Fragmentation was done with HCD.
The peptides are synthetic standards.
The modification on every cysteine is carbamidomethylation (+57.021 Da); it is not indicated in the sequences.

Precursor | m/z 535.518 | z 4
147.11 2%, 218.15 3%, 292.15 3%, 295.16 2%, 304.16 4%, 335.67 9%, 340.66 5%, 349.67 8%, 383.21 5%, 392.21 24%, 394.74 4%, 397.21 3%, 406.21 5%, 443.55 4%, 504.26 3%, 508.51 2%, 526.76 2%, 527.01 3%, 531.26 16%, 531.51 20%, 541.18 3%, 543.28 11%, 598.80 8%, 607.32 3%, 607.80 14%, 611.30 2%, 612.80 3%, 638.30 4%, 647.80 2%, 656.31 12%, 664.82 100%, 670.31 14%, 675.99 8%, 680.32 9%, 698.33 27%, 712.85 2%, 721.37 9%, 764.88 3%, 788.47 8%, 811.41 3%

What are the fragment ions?
| m/z | ion |
|---|---|
| 147.11 | y1 +K |
| 218.15 | y2 +A |
| 788.47 | y7 |
| 394.74 | y7^2 |
| 543.28 | y9^2 +CH |
| 607.80 | y10^2 +E |
| 664.82 | y11^2 +N |
| 443.55 | y11^3 |
| 721.37 | y12^2 +L |
| 764.88 | y13^2 +S |
| 638.30 | y16^3 +HSC |
| 675.99 | y17^3 +L |
| 611.30 | b5 |
| 698.33 | b6 +S |
| 349.67 | b6^2 |
| 811.41 | b7 +L |
| 406.21 | b7^2 |
| 598.80 | y10-H2O^2 |
| 656.31 | y11-NH3^2 |
| 712.85 | y12-NH3^2 |
| 680.32 | b6-H2O |
| 340.66 | b6-H2O^2 |
| 397.21 | b7-H2O^2 |
| 531.26 | precursor-NH3^4 |
| 541.18 | NECH internal |
| 531.51 | precursor-NH3^4 iso1 |

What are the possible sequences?
LLHSCSLNECHPVNFLAK
Confidence in the match: confident, 99%
Lower-ranked matches: none in contention

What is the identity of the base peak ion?
m/z 664.82: y11^2, the last 11 residues (NECHPVNFLAK), charge 2+.

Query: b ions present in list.
b5, b6 and b7.

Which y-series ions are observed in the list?
y1, y2, y7, y9, y10, y11, y12, y13, y16 and y17.